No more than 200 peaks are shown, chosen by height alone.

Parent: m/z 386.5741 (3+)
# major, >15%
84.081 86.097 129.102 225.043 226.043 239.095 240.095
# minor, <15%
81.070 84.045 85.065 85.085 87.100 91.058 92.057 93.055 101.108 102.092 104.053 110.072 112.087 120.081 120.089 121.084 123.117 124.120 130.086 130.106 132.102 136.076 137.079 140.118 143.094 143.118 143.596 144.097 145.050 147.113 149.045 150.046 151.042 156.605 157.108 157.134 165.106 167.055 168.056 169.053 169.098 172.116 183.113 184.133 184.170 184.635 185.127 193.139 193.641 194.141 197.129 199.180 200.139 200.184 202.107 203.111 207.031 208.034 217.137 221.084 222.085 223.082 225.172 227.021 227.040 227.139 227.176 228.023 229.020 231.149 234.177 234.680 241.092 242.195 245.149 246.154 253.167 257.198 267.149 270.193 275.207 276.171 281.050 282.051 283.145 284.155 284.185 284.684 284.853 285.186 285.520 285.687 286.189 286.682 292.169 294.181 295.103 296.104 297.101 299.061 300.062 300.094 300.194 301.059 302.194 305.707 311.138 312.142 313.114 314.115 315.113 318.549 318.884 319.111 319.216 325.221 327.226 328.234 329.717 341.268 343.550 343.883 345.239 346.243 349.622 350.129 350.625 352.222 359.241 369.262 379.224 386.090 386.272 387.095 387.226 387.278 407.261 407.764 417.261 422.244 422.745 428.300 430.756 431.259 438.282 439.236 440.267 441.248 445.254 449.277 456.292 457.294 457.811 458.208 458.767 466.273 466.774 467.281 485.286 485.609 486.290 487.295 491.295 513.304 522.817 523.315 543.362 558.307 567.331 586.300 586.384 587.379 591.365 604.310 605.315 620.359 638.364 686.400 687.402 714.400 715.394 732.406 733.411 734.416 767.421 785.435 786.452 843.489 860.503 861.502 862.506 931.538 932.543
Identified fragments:
147.113: y1 +K
294.181: y2 +F
441.248: y3 +F
604.310: y4 +Y
732.406: y5 +K
860.503: y6 +K
430.756: y6 2+
931.538: y7 +A
466.273: y7 2+
522.817: y8 2+ +I
227.176: b2 +II
359.241: b6 2+
129.102: y1-H2O
130.086: y1-NH3
276.171: y2-H2O
586.300: y4-H2O
422.244: y6-NH3 2+
199.180: a2
328.234: internal-AKK
439.236: internal-KYF
458.208: internal-YFF
491.295: internal-AKKY
567.331: internal-KKYF
84.081: Imm-K-NH3
86.097: Imm-L/I
101.108: Imm-K
120.081: Imm-F
136.076: Imm-Y
85.085: Imm-K-NH3 M+1
87.100: Imm-L/I M+1
121.084: Imm-F M+1
130.106: y1-H2O M+1
137.079: Imm-Y M+1
200.184: a2 M+1
422.745: y6-NH3 2+ M+1
431.259: y6 2+ M+1
466.774: y7 2+ M+1
523.315: y8 2+ M+1
605.315: y4 M+1
733.411: y5 M+1
734.416: y5 M+2
861.502: y6 M+1
862.506: y6 M+2
932.543: y7 M+1
Proposed peptide: IIAKKYFFK
Certainty: very strong, 99%
Modified residues: none
Molecular formula: C60H92N12O11
Mass error: -0.3 ppm
Protein's organism: Homo sapiens
Order not fixed by the main ion series: none

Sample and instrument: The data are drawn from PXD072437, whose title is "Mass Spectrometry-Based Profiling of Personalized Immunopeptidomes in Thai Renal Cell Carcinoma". The origin of the sample is Homo sapiens. Experimental condition: material: kidney tumour tissue; clinical group: renal cell carcinoma; extract: HLA class I immunopeptides (W6/32 immunoprecipitation); fraction: 3. A protease was not used on the sample before the peptides were measured. Acquisition was done on Q Exactive HF.